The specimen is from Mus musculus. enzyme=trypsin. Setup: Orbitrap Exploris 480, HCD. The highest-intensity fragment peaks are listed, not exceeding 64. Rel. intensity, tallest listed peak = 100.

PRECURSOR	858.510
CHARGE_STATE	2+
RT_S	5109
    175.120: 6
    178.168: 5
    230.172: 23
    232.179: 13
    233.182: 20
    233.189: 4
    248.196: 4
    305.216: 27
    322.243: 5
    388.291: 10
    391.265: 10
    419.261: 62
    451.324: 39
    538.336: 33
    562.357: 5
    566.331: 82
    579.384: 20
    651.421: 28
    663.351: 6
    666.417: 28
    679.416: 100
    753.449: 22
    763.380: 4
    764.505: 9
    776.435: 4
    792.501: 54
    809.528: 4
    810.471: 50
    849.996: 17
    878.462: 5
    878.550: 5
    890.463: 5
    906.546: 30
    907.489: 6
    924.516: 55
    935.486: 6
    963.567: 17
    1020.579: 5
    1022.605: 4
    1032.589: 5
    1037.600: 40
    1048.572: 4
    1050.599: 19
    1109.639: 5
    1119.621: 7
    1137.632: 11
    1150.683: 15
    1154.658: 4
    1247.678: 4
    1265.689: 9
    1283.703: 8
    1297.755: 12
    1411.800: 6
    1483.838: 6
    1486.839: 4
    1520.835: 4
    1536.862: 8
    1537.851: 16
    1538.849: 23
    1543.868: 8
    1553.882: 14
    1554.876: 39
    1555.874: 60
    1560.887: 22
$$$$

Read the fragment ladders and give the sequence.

With a charge of 2+, the precursor at m/z 858.510 amounts to 1715.005 Da as a neutral molecule.

Beginning at water plus a proton (19.018), read the y ions from the C-terminus:
y1 451.324: +432.306 = K(+304.21)
y2 579.384: +128.060 = Q
y3 666.417: +87.033 = S
y4 753.449: +87.032 = S
y5 810.471: +57.022 = G
y6 924.516: +114.045 = N
y7 1037.600: +113.084 = L/I
y8 1150.683: +113.083 = L/I
y9 1297.755: +147.072 = F
Subtract the last y ion from the whole peptide (MH+): 418.26 = N with the terminal +304.21

The b ladder begins at 1.007 (a proton) and is read from the N-terminus:
b1 419.261: +418.254 = N with the terminal +304.21
b2 566.331: +147.070 = F
b3 679.416: +113.085 = L/I
b4 792.501: +113.085 = L/I
b5 906.546: +114.045 = N
b6 963.567: +57.021 = G
b7 1050.599: +87.032 = S
b8 1137.632: +87.033 = S
b9 1265.689: +128.057 = Q
Mass difference, last b ion to MH+ minus H2O: 432.31 = K(+304.21)

The matched peptide reads (tmtpro)-NFLLNGSSQK(tmtpro) and has a calculated mass of 1714.986 Da. Caveat: nothing in these steps tells L from I.

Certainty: 99%
Peaks accounted for: 451.324 -> y1 | 579.384 -> y2 | 666.417 -> y3 | 753.449 -> y4 | 810.471 -> y5 | 924.516 -> y6 | 1037.600 -> y7 | 1150.683 -> y8 | 1297.755 -> y9 | 419.261 -> b1 | 566.331 -> b2 | 679.416 -> b3 | 792.501 -> b4 | 906.546 -> b5 | 963.567 -> b6 | 1050.599 -> b7 | 1137.632 -> b8 | 1265.689 -> b9 | 562.357 -> y2-NH3 | 907.489 -> y6-NH3 | 1020.579 -> y7-NH3 | 1032.589 -> b7-H2O | 1119.621 -> b8-H2O | 1247.678 -> b9-H2O | 391.265 -> a1 | 538.336 -> a2 | 651.421 -> a3 | 764.505 -> a4 | 878.550 -> a5 | 1022.605 -> a7 | 1109.639 -> a8 | 849.996 -> p-NH3 2+ | 305.216 -> whole tag